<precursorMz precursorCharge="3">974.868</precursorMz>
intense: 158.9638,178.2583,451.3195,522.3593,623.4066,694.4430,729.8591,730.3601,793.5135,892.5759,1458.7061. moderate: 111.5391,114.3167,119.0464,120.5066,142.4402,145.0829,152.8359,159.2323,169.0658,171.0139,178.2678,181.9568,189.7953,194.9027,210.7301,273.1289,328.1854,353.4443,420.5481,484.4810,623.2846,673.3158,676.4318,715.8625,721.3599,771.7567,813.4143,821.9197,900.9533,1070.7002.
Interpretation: ITQETIRQETEEIAASMVVVATAK[+304.2071] - very likely
Monoisotopic mass: 2921.5704 Da | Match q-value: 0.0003 | From protein: Titin (Ttn, A2ASS6) | Residues: 551-574 | Protein's organism: Mus musculus | Observed mass: 2921.582 Da
Ions assigned:
mz,ion
451.3195,y1
522.3593,y2
623.4066,y3
676.4318,y4-H2O
694.4430,y4
729.8591,b12++
730.3601,b12++ M+1
793.5135,y5
813.4143,b14-NH3++
821.9197,b14++
892.5759,y6
900.9533,b16++
1458.7061,b12

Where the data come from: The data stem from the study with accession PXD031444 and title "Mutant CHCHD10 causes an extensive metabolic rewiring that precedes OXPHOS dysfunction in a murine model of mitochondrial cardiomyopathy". The sample material stems from Mus musculus. Experimental condition: material: heart. Digestion was done with trypsin. Spectra were acquired by HCD fragmentation; the instrument was Orbitrap Fusion Lumos.